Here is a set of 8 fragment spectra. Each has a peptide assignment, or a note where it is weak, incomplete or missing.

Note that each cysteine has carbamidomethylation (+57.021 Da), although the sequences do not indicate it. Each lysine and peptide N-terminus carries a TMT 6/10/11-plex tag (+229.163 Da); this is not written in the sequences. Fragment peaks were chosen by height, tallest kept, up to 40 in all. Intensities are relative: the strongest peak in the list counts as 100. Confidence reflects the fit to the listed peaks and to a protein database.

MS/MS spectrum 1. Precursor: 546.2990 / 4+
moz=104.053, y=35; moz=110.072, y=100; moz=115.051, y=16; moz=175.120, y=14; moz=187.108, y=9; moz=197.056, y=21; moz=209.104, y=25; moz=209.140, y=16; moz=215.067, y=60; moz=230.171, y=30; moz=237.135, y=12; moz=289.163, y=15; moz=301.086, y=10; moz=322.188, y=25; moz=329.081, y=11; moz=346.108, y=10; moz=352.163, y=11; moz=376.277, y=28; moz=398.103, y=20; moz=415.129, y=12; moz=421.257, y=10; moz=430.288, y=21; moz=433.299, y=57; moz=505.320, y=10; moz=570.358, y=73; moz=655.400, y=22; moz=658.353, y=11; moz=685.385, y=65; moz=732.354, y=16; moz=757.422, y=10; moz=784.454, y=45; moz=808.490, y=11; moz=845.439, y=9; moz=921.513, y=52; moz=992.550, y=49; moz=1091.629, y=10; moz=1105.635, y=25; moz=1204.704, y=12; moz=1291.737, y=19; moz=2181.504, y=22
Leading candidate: LIQSHPESAEDLQEK (low)
Peak annotations: 110.072 -> immonium H, 230.171 -> whole tag, 376.277 -> y1, 808.490 -> b5, 505.320 -> y2

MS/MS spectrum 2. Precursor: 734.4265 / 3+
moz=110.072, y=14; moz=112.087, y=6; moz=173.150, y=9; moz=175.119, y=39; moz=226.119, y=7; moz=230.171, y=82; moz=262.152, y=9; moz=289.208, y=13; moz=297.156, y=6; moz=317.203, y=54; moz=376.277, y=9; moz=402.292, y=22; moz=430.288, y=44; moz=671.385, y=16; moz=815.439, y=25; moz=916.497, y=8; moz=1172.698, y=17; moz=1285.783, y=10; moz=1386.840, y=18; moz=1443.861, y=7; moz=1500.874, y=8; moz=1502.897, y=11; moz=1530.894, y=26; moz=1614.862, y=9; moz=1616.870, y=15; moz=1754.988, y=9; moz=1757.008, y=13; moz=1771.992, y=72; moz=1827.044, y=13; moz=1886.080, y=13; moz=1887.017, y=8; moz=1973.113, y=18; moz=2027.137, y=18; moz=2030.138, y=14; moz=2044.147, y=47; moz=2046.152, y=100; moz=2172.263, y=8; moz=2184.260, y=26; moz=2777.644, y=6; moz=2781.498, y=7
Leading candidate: SLPSSSQLKGSPQAISR (very high)
Calculated mass: 2200.2581 Da | Source protein: Protein ELYS (AHCTF1, Q8WYP5) | Organism: Homo sapiens | Order not fixed by the main ion series: P3-S5, S6-Q7, P12-A14
Peak annotations: 230.171 -> whole tag, 1771.992 -> y15, 317.203 -> b1, 430.288 -> b2, 175.119 -> y1, 1530.894 -> b11, 815.439 -> y8, 402.292 -> a2, 1386.840 -> b9, 1172.698 -> y9, 671.385 -> y6, 1827.044 -> b14, 289.208 -> a1, 1502.897 -> a11, 1285.783 -> y10, 262.152 -> y2, 1500.874 -> y12, 916.497 -> b7, 1443.861 -> b10, 226.119 -> int PQ, 112.087 -> immonium R-NH3, 297.156 -> int PQA

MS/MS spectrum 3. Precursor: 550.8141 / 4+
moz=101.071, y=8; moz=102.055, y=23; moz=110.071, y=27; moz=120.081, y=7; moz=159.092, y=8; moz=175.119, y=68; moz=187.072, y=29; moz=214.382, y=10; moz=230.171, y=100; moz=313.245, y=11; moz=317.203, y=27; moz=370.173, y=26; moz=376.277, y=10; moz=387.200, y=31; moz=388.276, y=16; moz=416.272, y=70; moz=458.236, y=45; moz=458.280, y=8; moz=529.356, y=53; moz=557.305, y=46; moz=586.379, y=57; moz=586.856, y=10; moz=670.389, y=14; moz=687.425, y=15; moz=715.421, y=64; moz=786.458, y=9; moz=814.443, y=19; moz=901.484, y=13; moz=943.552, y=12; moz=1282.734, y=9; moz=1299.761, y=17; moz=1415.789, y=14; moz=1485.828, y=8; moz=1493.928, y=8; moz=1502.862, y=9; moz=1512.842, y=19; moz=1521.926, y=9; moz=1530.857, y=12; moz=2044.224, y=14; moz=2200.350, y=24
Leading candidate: SVLGEADQKGSLVAPDR (very high)
Calculated mass: 2199.2265 Da | Source protein: Alanine--tRNA ligase, cytoplasmic (AARS1, P49588) | Organism: Homo sapiens | Order not fixed by the main ion series: Q8-K9, G10-S11, P15-D16
Peak annotations: 230.171 -> whole tag, 416.272 -> b2, 175.119 -> y1, 715.421 -> b5, 586.379 -> b4, 529.356 -> b3, 557.305 -> y5, 458.236 -> y4, 387.200 -> y3, 187.072 -> int GE, 317.203 -> b1, 370.173 -> y3-NH3, 102.055 -> immonium E, 814.443 -> y8, 1512.842 -> b11-H2O, 1299.761 -> y10, 388.276 -> a2, 687.425 -> a5, 670.389 -> y6, 901.484 -> b7, 1530.857 -> b11, 1282.734 -> y10-NH3, 786.458 -> b6, 1502.862 -> a11, 1485.828 -> y12, 101.071 -> immonium Q

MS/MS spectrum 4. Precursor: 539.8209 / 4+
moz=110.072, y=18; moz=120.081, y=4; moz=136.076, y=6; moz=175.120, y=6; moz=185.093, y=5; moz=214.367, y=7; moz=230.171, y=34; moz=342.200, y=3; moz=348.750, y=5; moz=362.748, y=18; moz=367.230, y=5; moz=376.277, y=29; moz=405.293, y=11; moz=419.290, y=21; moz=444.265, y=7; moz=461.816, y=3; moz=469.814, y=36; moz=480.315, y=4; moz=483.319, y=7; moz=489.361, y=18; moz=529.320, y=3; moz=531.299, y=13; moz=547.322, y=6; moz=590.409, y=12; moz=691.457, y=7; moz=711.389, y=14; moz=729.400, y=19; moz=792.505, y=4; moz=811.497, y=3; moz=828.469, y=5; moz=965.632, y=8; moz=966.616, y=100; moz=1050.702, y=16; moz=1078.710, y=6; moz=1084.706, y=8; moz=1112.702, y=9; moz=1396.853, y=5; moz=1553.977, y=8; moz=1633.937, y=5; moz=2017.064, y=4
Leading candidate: HLQKFPTEGLSSVVR (high)
Calculated mass: 2155.2519 Da | Source protein: von Willebrand factor A domain-containing protein 8 (VWA8, A3KMH1) | Organism: Homo sapiens | Order not fixed by the main ion series: Q3-K4, P6-L10, S11-V14
Peak annotations: 230.171 -> whole tag, 110.072 -> immonium H, 1112.702 -> b5, 965.632 -> b4, 1084.706 -> a5, 483.319 -> b4²⁺, 175.120 -> y1, 547.322 -> y5, 367.230 -> b1, 120.081 -> immonium F, 480.315 -> b2

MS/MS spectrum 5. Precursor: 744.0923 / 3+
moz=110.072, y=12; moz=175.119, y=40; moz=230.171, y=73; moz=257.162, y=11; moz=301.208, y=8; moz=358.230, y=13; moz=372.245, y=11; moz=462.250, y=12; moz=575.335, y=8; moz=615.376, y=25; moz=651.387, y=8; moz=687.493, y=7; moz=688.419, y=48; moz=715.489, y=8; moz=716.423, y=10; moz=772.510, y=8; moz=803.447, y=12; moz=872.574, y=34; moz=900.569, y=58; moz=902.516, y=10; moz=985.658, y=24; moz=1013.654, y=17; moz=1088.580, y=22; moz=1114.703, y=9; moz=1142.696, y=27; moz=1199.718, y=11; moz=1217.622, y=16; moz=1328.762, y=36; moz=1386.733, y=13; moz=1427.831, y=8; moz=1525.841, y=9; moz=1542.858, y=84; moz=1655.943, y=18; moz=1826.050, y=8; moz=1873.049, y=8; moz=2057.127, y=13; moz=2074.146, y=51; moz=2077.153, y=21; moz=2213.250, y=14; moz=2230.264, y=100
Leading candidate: QKGQIEGEVDLIGMVR (very high)
Calculated mass: 2229.2557 Da | Source protein: Surfeit locus protein 1 (SURF1, Q15526) | Organism: Homo sapiens | Order not fixed by the main ion series: M14-V15
Peak annotations: 2230.264 -> p, 1542.858 -> b10, 230.171 -> whole tag, 900.569 -> b4, 688.419 -> y6, 175.119 -> y1, 1328.762 -> b8, 872.574 -> a4, 1142.696 -> b6, 985.658 -> a5, 1088.580 -> y10, 1655.943 -> b11, 1013.654 -> b5, 1217.622 -> y11, 358.230 -> b1, 462.250 -> y4, 803.447 -> y7, 257.162 -> y2-NH3, 1199.718 -> b7, 902.516 -> y8, 1114.703 -> a6, 1525.841 -> b10-NH3, 575.335 -> y5, 1826.050 -> b13, 772.510 -> b3, 715.489 -> b2, 1873.049 -> y15, 1427.831 -> b9, 687.493 -> a2

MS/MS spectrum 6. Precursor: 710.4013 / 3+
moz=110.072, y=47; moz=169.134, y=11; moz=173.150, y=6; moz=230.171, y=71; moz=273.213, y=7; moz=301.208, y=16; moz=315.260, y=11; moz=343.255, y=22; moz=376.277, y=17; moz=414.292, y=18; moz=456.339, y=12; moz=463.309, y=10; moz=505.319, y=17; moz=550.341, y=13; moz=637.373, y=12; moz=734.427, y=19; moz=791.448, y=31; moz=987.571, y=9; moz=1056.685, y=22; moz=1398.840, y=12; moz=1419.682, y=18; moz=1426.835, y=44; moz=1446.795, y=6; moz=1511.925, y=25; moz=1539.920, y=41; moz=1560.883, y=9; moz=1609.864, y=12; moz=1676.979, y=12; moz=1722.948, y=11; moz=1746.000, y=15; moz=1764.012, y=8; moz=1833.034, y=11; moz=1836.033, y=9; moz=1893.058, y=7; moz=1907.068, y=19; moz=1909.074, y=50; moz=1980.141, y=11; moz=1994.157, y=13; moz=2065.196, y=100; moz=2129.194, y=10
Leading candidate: LIYSGKQM[Oxidation]NDEK (high)
Calculated mass: 2128.1807 Da | Source protein: Ubiquitin-like protein NEDD8 (NEDD8, Q15843) | Organism: Homo sapiens | Order not fixed by the main ion series: Y3-D10
Peak annotations: 230.171 -> whole tag, 343.255 -> b1, 505.319 -> y2, 376.277 -> y1, 1609.864 -> y10-CH4SO, 456.339 -> b2, 315.260 -> a1, 1722.948 -> y11-CH4SO, 2129.194 -> p, 1560.883 -> b10-CH4SO, 1446.795 -> y9-CH4SO

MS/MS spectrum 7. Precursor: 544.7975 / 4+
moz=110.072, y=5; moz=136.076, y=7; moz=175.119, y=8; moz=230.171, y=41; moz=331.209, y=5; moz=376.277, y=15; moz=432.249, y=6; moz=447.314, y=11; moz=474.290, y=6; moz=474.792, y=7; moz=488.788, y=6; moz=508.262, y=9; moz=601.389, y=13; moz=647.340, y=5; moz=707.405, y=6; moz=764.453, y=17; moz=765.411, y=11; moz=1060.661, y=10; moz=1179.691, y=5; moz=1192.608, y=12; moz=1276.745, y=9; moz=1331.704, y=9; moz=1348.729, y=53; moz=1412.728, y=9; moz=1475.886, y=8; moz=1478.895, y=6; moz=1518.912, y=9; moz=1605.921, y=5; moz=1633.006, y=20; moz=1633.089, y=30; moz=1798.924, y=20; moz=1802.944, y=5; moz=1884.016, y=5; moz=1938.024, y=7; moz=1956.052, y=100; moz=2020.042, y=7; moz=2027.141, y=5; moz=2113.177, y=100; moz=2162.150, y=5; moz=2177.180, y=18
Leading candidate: YDREM[Oxidation]KDYGPAK (high)
Calculated mass: 2175.1603 Da | Source protein: High mobility group protein B3 (HMGB3, O15347) | Organism: Homo sapiens | Order not fixed by the main ion series: Y1-D2, R3-D7, G9-P10
Peak annotations: 1348.729 -> b7-CH4SO, 230.171 -> whole tag, 764.453 -> y5, 376.277 -> y1, 601.389 -> y4, 447.314 -> y2, 508.262 -> b2, 1412.728 -> b7, 136.076 -> immonium Y, 647.340 -> b3-NH3

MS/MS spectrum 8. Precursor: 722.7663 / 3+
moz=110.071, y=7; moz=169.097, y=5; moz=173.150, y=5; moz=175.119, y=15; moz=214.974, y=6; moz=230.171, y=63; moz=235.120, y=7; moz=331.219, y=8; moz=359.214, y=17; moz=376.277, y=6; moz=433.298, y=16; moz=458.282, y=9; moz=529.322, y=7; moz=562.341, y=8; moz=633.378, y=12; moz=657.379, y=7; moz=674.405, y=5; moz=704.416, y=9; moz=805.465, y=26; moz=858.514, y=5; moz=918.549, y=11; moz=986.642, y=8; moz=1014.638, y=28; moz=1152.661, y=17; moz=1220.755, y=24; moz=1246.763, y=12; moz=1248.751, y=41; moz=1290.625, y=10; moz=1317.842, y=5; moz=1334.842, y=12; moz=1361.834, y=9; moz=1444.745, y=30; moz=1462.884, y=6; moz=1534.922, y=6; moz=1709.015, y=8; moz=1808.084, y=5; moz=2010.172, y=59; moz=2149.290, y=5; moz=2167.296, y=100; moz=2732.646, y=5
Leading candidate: EVAGAKPHITAAEGK (very high)
Calculated mass: 2165.2777 Da | Source protein: MICOS complex subunit MIC60 (IMMT, Q16891) | Organism: Homo sapiens | Order not fixed by the main ion series: G4-A5, P7-H8
Peak annotations: 230.171 -> whole tag, 1248.751 -> b8, 1014.638 -> b6, 805.465 -> y6, 1220.755 -> a8, 1152.661 -> y9, 359.214 -> b1, 433.298 -> y2, 633.378 -> y4, 918.549 -> y7, 704.416 -> y5, 1361.834 -> b9, 458.282 -> b2, 331.219 -> a1, 562.341 -> y3, 1709.015 -> y13, 986.642 -> a6, 529.322 -> b3, 657.379 -> b5, 110.071 -> immonium H, 376.277 -> y1, 1462.884 -> b10, 1808.084 -> y14

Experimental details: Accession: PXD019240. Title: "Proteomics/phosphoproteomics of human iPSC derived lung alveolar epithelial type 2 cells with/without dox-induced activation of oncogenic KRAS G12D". The sample derives from Homo sapiens. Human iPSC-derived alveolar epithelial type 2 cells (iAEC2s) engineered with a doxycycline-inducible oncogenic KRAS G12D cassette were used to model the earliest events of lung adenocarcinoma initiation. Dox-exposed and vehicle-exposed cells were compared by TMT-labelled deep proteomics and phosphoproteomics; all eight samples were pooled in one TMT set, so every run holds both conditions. Protein digestion was performed with trypsin. Acquisition was done on Q Exactive HF-X. Fragment peaks have been charge-reduced to 1+ wherever their charge could be determined.